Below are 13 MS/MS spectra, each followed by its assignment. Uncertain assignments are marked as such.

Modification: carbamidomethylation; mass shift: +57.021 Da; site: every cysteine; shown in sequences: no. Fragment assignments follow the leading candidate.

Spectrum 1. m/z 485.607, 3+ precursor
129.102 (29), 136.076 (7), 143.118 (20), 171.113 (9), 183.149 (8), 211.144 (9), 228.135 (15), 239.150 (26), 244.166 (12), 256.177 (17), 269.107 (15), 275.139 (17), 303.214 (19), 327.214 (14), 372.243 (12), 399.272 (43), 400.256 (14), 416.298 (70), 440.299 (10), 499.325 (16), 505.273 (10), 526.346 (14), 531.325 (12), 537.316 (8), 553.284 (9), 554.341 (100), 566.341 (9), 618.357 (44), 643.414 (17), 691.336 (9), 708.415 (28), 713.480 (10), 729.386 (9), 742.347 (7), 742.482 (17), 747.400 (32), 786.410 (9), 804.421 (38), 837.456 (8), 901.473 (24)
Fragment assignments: 143.118 is a2, 171.113 is b2, 228.135 is int(LN), 327.214 is b3, 399.272 is y3-17, 416.298 is y3, 440.299 is b4, 526.346 is a5, 531.325 is y4, 537.316 is b5-17, 554.341 is b5, 618.357 is y5, 708.415 is b7, 729.386 is y6-18, 747.400 is y6, 786.410 is y7-18, 804.421 is y7, 837.456 is b8, 901.473 is y8
Proposed peptide: GIRLNPGESDKRL 99%
Theoretical neutral mass: 1453.8001 Da
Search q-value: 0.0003
Protein: Probable RNA methyltransferase Y17G7B.18 (Y17G7B.18, Q9U2R0)
Location: 127-139
Neutral mass: 1453.799 Da

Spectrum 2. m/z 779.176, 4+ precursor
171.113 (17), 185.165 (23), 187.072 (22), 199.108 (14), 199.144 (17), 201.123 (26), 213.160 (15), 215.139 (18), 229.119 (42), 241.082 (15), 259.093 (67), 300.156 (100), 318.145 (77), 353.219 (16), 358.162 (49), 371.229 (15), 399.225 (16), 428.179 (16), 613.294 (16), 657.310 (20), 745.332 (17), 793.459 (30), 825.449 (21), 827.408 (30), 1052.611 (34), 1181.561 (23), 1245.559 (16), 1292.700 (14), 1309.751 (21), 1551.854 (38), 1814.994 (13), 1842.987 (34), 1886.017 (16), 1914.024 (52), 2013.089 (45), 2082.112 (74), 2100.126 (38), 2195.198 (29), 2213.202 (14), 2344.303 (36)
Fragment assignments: 187.072 is b2, 300.156 is b3, 371.229 is a4, 399.225 is b4, 657.310 is b6, 793.459 is y8, 1292.700 is y13, 2344.303 is y24
Proposed peptide: ADLVEEIPTGGDGKVIKVTGVQNPGHAVSIL 60%
Neutral mass: 3112.675 Da

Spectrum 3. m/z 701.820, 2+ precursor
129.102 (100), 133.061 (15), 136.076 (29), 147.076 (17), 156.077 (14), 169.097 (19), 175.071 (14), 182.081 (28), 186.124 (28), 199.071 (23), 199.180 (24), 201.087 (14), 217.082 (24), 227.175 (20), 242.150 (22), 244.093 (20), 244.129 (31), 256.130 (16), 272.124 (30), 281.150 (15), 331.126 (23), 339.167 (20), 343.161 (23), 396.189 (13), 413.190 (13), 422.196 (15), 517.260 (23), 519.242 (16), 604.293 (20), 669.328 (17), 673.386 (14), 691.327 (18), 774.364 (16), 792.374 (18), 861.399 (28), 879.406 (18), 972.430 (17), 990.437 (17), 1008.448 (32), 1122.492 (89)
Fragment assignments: 136.076 is immonium Y, 147.076 is a2, 175.071 is b2, 182.081 is y1, 199.071 is int(SE-18), 217.082 is int(SE), 244.093 is int(EN), 244.129 is int(KD), 256.130 is b3-18, 281.150 is y2, 331.126 is int(SEN), 343.161 is int(ENV), 517.260 is b5, 604.293 is b6, 691.327 is b7, 774.364 is b8-18, 792.374 is b8, 861.399 is b9-18, 879.406 is b9, 990.437 is b10-18, 1008.448 is b10, 1122.492 is b11
Proposed peptide: SSVKDSSTSENVY 99%
Theoretical neutral mass: 1401.6260 Da
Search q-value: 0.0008
Protein: Thyroid receptor-interacting protein 11 (syp-6, A0A7R9SUX0)
Location: 197-209
Neutral mass: 1401.625 Da

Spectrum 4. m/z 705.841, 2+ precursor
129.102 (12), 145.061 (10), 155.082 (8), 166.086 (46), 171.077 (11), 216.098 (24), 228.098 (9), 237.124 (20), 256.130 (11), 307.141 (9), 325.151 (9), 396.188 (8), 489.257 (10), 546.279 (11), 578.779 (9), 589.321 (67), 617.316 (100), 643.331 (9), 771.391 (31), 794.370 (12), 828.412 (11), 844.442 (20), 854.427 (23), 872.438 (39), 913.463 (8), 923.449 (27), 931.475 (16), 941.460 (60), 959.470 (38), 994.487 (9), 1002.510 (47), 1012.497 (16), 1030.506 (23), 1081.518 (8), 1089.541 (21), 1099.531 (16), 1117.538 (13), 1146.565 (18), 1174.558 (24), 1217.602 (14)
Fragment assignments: 145.061 is int(SG), 155.082 is int(PG), 166.086 is y1, 216.098 is int(ASG), 237.124 is y2, 256.130 is int(PGT), 489.257 is b4, 546.279 is b5, 578.779 is b13-18^2, 589.321 is a6, 617.316 is b6, 771.391 is b8, 794.370 is y9, 844.442 is a9, 854.427 is b9-18, 872.438 is b9, 931.475 is a10, 941.460 is b10-18, 959.470 is b10, 1002.510 is a11, 1012.497 is b11-18, 1030.506 is b11, 1089.541 is a12, 1099.531 is b12-18, 1117.538 is b12, 1146.565 is a13, 1174.558 is b13
Proposed peptide: FGQRGAPGTSASGAF 99%
Theoretical neutral mass: 1409.6688 Da
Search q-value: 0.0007
Protein: Peptidase A1 domain-containing protein (asp-13, Q22972)
Location: 216-230
Neutral mass: 1409.667 Da

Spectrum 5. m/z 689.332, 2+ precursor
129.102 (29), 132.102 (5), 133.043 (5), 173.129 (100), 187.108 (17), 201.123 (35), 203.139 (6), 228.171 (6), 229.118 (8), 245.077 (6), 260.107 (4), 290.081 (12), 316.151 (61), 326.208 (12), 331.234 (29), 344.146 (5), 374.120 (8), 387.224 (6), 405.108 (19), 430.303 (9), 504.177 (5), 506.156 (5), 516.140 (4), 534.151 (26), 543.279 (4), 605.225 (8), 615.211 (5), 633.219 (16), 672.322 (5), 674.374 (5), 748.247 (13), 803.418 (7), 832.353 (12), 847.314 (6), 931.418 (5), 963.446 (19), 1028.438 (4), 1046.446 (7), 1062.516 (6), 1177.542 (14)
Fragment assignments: 132.102 is y1, 133.043 is immonium C(cam), 173.129 is a2, 201.123 is b2, 203.139 is y2, 228.171 is int(VK), 229.118 is int(LD), 245.077 is int(ED), 260.107 is int(VC), 290.081 is int(CE), 316.151 is b3, 331.234 is y3, 344.146 is int(DEV), 374.120 is int(EDE), 405.108 is int(CED), 430.303 is y4, 504.177 is int(DVCE), 534.151 is int(CEDE), 674.374 is y6, 803.418 is y7, 963.446 is y8, 1062.516 is y9, 1177.542 is y10
Proposed peptide: SLDVCEDEVKAL 99%
Theoretical neutral mass: 1376.6493 Da
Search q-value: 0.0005
Protein: Glutamate dehydrogenase (gdh-1, Q23621)
Location: 131-142
Neutral mass: 1376.649 Da

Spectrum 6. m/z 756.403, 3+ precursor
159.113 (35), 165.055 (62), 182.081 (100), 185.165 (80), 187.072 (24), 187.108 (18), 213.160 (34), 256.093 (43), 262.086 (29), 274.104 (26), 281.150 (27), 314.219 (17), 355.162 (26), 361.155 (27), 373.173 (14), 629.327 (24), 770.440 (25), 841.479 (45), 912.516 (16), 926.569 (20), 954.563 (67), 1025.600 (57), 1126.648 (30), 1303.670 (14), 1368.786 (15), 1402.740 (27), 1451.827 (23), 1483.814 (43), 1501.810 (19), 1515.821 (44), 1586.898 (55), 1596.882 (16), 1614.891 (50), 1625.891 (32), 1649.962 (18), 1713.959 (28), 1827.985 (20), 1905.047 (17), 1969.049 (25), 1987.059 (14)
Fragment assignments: 159.113 is int(SV-28), 182.081 is y1, 185.165 is a2, 187.072 is int(DA), 187.108 is int(SV), 213.160 is b2, 256.093 is int(GES-18), 262.086 is int(NM[Oxidation]), 274.104 is int(GES), 281.150 is y2, 314.219 is int(KGK), 355.162 is int(KED-18), 361.155 is int(NM[Oxidation]V), 373.173 is int(KED), 770.440 is b7, 841.479 is b8, 926.569 is a9, 954.563 is b9, 1025.600 is b10, 1126.648 is b11, 1368.786 is b13, 1451.827 is b14-64, 1515.821 is b14, 1586.898 is a15, 1596.882 is b15-18, 1614.891 is b15, 1649.962 is b16-64, 1713.959 is b16, 1969.049 is b19-18, 1987.059 is b19
Proposed peptide: IVKGKEDALATKNM[Oxidation]VVGESVY 99%
Theoretical neutral mass: 2266.1879 Da
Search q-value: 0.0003
Protein: rRNA 2'-O-methyltransferase fibrillarin (fib-1, Q22053)
Location: 129-149
Neutral mass: 2266.187 Da

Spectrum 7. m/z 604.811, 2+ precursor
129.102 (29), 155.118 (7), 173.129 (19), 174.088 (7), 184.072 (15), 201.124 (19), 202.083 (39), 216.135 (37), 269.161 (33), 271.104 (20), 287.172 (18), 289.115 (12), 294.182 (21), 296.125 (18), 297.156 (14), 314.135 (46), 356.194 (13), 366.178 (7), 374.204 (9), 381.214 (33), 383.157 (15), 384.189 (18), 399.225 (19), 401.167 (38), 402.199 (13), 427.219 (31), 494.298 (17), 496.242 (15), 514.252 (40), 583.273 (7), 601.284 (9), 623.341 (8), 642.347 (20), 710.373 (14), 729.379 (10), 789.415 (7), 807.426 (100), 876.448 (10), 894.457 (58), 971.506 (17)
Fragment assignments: 173.129 is int(SL-28), 174.088 is a3, 184.072 is b3-18, 201.124 is int(SL), 202.083 is b3, 216.135 is int(SK), 294.182 is y2, 296.125 is int(PSE-18), 297.156 is b4-18, 314.135 is int(PSE), 374.204 is a5, 381.214 is y3, 384.189 is b5-18, 401.167 is int(SPSE), 402.199 is b5, 427.219 is int(PSEI), 494.298 is y4, 514.252 is int(PSEIS), 623.341 is y5, 642.347 is int(PSEISK), 710.373 is y6, 789.415 is y7-18, 807.426 is y7, 876.448 is y8-18, 894.457 is y8
Proposed peptide: GGSLSPSEISKF 99%
Theoretical neutral mass: 1207.6085 Da
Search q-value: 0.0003
Protein: Dolichyl-diphosphooligosaccharide--protein glycosyltransferase 48 kDa subunit (ostb-1, P45971)
Location: 84-95
Neutral mass: 1207.607 Da

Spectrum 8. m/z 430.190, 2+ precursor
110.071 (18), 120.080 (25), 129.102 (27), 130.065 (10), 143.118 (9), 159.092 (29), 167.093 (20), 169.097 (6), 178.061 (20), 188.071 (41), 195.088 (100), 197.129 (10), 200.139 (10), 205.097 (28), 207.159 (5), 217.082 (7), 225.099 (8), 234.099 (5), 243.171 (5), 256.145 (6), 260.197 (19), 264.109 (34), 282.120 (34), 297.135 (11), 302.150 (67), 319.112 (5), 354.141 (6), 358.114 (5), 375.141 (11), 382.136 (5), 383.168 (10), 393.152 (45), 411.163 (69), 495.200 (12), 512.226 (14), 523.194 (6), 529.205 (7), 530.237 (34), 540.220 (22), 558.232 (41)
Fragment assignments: 110.071 is immonium H, 120.080 is immonium F, 159.092 is immonium W, 167.093 is a2, 195.088 is b2, 205.097 is y1, 217.082 is int(SE), 225.099 is int(HS), 264.109 is b3-18, 282.120 is b3, 302.150 is y2, 354.141 is int(HSE), 383.168 is a4, 393.152 is b4-18, 411.163 is b4, 530.237 is a5, 540.220 is b5-18, 558.232 is b5
Proposed peptide: GHSEFPW 99%
Theoretical neutral mass: 858.3661 Da
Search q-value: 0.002
Protein: Probable S-adenosylmethionine synthase 1 (sams-1, O17680)
Location: 368-374
Neutral mass: 858.365 Da

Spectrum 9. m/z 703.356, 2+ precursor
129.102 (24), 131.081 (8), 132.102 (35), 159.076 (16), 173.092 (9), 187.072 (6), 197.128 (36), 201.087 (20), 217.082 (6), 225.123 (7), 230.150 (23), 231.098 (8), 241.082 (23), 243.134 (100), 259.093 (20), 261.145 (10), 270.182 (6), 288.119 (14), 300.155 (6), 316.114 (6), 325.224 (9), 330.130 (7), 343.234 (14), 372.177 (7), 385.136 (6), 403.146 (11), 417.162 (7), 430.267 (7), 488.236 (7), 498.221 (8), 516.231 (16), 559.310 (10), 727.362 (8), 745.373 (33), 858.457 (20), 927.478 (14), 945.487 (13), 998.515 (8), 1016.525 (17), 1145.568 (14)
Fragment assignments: 131.081 is int(SA-28), 132.102 is y1, 159.076 is int(SA), 173.092 is int(AE-28), 187.072 is int(EG), 201.087 is int(AE), 217.082 is int(SE), 230.150 is b2, 231.098 is int(EE-28), 241.082 is int(EE-18), 243.134 is y2-18, 259.093 is int(EE), 261.145 is y2, 288.119 is int(SAE), 300.155 is b6-17^2, 316.114 is int(EGE), 325.224 is b3-18, 330.130 is int(AEE), 343.234 is b3, 372.177 is y3-18, 403.146 is int(SEGE), 417.162 is int(SAEE), 430.267 is b4, 559.310 is b5, 727.362 is b7-18, 745.373 is b7, 858.457 is b8, 927.478 is b9-18, 945.487 is b9, 998.515 is b10-18, 1016.525 is b10, 1145.568 is b11
Proposed peptide: TKISEGEISAEEL 99%
Theoretical neutral mass: 1404.6984 Da
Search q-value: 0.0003
Protein: acylaminoacyl-peptidase (dpf-5, Q9TYX1)
Location: 293-305
Neutral mass: 1404.697 Da

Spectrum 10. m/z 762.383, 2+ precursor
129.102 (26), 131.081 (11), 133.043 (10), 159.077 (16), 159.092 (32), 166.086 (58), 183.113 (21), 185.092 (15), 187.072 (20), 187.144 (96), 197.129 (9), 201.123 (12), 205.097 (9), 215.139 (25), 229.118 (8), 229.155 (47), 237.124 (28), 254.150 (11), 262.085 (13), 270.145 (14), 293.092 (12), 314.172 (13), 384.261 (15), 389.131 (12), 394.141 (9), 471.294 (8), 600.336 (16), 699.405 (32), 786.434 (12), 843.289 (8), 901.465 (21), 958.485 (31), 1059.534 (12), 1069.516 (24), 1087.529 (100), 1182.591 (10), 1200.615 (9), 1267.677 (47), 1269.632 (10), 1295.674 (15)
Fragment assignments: 131.081 is int(SA-28), 159.077 is int(SA), 166.086 is y1, 183.113 is b2-17, 187.072 is int(GE), 201.123 is int(LS), 229.118 is int(EV), 237.124 is y2, 254.150 is b3-17, 384.261 is b4, 389.131 is int(SDGE), 471.294 is b5, 600.336 is b6, 699.405 is b7, 786.434 is b8, 901.465 is b9, 958.485 is b10, 1059.534 is a11, 1069.516 is b11-18, 1087.529 is b11, 1200.615 is b12, 1269.632 is b13-18
Proposed peptide: KAALSEVSDGELSAF 99%
Theoretical neutral mass: 1522.7515 Da
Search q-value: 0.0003
Protein: Nicotinate phosphoribosyltransferase (nprt-1, Q95XX1)
Location: 274-288
Neutral mass: 1522.751 Da

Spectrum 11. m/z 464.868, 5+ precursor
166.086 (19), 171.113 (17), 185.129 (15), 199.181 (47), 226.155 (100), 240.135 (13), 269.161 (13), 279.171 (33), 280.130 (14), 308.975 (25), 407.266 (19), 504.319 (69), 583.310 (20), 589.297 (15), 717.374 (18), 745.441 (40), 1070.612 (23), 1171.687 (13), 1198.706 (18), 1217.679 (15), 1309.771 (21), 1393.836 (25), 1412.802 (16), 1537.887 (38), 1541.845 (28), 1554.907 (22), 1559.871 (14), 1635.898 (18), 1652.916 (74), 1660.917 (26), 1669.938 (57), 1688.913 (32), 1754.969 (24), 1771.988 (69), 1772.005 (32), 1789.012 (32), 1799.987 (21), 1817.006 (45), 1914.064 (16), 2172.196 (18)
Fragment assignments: 226.155 is int(PK), 240.135 is b2-18, 279.171 is y2, 407.266 is y3, 504.319 is y4, 583.310 is b5-17, 1070.612 is b9, 1198.706 is b10, 1309.771 is b11-17, 1537.887 is b13-17, 1554.907 is b13, 1652.916 is b14-17, 1669.938 is b14, 1789.012 is a15, 1799.987 is b15-17, 1817.006 is b15, 1914.064 is b16, 2172.196 is b18-17
Proposed peptide: KEKVDRRTGKKVEDFPKFL 90%
Theoretical neutral mass: 2319.3063 Da
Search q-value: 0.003
Protein: Elongation factor 1-alpha (eef-1A.1, P53013)
Location: 376-394
Neutral mass: 2319.304 Da

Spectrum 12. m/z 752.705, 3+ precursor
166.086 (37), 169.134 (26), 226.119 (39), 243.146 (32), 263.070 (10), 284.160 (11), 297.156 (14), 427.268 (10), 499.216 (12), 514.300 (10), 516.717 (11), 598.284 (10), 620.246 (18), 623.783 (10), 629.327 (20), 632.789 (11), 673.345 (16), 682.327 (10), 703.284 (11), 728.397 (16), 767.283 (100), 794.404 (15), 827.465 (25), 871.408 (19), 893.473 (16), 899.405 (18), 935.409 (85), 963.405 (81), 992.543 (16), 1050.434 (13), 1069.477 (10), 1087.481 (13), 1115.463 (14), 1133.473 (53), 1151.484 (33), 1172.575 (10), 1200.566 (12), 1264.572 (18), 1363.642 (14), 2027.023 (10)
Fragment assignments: 166.086 is y1, 243.146 is int(NK), 263.070 is b2, 284.160 is int(PVS), 427.268 is int(ANKI), 516.717 is b9-18^2, 620.246 is b5, 623.783 is b11-18^2, 632.789 is b11^2, 682.327 is b12^2, 703.284 is b6-64, 767.283 is b6, 794.404 is y7, 893.473 is y8, 899.405 is b8-64, 935.409 is a8, 963.405 is b8, 992.543 is y9, 1050.434 is b9, 1087.481 is b10-64, 1133.473 is b10-18, 1151.484 is b10, 1200.566 is b11-64, 1264.572 is b11, 1363.642 is b12, 2027.023 is b19-64
Proposed peptide: DM[Oxidation]NSRM[Oxidation]PVSTIVVDSANKIF 99%
Theoretical neutral mass: 2255.0926 Da
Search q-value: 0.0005
Protein: Splicing factor U2AF 65 kDa subunit (uaf-1, P90978)
Location: 275-294
Neutral mass: 2255.093 Da

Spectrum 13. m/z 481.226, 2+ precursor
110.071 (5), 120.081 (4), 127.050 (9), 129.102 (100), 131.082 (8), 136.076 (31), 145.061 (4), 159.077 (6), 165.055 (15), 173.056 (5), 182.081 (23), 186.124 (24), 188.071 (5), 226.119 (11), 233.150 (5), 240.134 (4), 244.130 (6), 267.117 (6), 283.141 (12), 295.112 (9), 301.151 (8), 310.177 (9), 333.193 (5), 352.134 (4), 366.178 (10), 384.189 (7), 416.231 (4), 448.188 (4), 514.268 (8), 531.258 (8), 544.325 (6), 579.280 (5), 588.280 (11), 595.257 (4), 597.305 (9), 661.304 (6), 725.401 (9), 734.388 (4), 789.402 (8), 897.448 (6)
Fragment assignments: 120.081 is immonium F, 136.076 is immonium Y, 145.061 is a2, 173.056 is b2, 182.081 is y1, 283.141 is b3-18, 301.151 is b3, 310.177 is y2, 333.193 is int(FGK), 352.134 is int(M[Oxidation]FG), 384.189 is b4-64, 448.188 is b4, 514.268 is y4, 531.258 is b5-64, 588.280 is b6-64, 595.257 is b5, 597.305 is y5-64, 661.304 is y5, 725.401 is y6-64, 789.402 is y6
Proposed peptide: GDKM[Oxidation]FGKY 99%
Theoretical neutral mass: 960.4375 Da
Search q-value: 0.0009
Protein: Large ribosomal subunit protein bL28m (mrpl-28, O76606)
Location: 290-297
Neutral mass: 960.437 Da

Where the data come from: Material from Caenorhabditis elegans was analysed. Meiotic nuclei isolated from young adults; anti-HA immunoprecipitation of SYP-4::HA, SDS-PAGE, in-gel trypsin or chymotrypsin digestion; nanoLC C18 (HSS T3) coupled to Orbitrap Fusion Lumos, positive mode, data-dependent MS/MS; Mascot search with phospho (STY). Proteins were digested with chymotrypsin.